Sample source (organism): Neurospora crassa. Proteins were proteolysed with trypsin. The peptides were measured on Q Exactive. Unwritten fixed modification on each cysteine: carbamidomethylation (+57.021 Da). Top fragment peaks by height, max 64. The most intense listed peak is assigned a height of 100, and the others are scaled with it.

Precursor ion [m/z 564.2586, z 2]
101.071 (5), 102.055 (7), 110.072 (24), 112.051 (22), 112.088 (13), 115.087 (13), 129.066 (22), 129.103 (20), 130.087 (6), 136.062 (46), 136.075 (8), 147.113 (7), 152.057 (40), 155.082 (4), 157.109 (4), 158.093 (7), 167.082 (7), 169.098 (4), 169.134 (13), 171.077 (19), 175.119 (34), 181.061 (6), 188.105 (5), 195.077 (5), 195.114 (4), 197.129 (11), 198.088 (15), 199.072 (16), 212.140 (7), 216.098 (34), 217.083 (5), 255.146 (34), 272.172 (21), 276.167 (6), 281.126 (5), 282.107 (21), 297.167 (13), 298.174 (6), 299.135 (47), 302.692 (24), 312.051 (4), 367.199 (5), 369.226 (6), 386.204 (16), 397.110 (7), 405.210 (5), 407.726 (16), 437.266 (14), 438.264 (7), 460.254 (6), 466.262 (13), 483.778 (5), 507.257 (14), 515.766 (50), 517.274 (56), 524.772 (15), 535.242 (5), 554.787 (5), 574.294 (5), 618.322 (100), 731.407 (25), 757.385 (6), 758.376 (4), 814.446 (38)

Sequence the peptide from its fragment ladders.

Neutral mass 1126.503 Da (precursor m/z 564.2586, 2+).

y series, read from the C-terminus, beginning at water plus a proton (19.018):
y1 175.119: +156.101 = R
y2 272.172: +97.053 = P
y4 460.254: +188.082 = a gap that fits S + T (order open)
y5 517.274: +57.020 = G
y6 618.322: +101.048 = T
y7 731.407: +113.085 = L/I
How far from the last y ion to MH+? 396.10 = an unassigned stretch

b ladder as read from the N-terminus, with a proton (1.007) as the base:
b2 216.098: +215.091 = a gap that fits N + T, or Q + S (order open)
b3 397.110: +181.012 = T(+79.97)

Combined: <gap 215.091>T[Phospho]LTG<gap 188.082>PR. These steps give only the mass of each gap. Any L could be I.

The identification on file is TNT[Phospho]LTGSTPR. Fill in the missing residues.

TN accounts for the 215.091 gap (calc. 215.091).
ST accounts for the 188.082 gap (calc. 188.080).
The whole peptide comes to 1126.502 Da, against 1126.503 measured.

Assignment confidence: confident
Annotation: 112.088 (imm. R-17) | 157.109 (y1-18) | 158.093 (y1-17) | 175.119 (y1) | 188.105 (a2) | 198.088 (b2-18) | 199.072 (b2-17) | 216.098 (b2) | 255.146 (y2-17) | 272.172 (y2) | 299.135 (b3-98) | 397.110 (b3) | 407.726 (y8-98^2+) | 460.254 (y4) | 517.274 (y5) | 618.322 (y6) | 731.407 (y7) | 758.376 (b8-98) | 814.446 (y8-98)